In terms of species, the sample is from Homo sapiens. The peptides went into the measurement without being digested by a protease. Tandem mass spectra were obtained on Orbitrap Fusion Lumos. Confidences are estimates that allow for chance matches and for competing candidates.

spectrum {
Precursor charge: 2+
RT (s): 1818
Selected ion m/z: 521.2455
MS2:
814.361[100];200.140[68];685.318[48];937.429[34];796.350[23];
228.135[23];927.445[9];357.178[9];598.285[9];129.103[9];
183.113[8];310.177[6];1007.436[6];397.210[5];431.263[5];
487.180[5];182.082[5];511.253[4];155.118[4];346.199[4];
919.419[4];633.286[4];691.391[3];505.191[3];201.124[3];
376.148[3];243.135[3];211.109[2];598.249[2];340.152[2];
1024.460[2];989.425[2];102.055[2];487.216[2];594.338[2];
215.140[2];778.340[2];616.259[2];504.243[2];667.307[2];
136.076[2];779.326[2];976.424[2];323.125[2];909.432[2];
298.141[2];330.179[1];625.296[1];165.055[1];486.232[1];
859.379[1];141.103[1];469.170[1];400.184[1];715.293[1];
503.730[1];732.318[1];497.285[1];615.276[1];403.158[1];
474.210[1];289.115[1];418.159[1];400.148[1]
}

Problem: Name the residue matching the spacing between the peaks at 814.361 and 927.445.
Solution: Measured gap 113.084 versus residue mass 113.084: a match to leucine or isoleucine (L/I).

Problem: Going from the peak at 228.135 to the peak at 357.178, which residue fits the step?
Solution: gap=129.043; residue=glutamate (E); residue mass=129.043

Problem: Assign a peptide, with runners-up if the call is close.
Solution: NLESSNSKY
Reliability: 99%
Other candidates: n/a

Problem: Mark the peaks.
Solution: imm. E = 102.055; imm. Y = 136.076; y1 = 182.082; a2 = 200.140; b2-NH3 = 211.109; internal LE-CO = 215.140; b2 = 228.135; internal LE = 243.135; internal SSN = 289.115; y2 = 310.177; internal NSK = 330.179; b3-NH3 = 340.152; b3 = 357.178; internal SSNS = 376.148; y3 = 397.210; internal ESSN = 418.159; y4 = 511.253; y5 = 598.285; y6-H2O = 667.307; y6 = 685.318; b7-NH3 = 715.293; b7 = 732.318; y7-H2O = 796.350; y7 = 814.361; y8-H2O = 909.432; y8 = 927.445

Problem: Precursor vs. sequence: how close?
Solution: Error -1.0 ppm vs. calculated m/z 521.2460.

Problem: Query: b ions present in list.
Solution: b2, b3 and b7.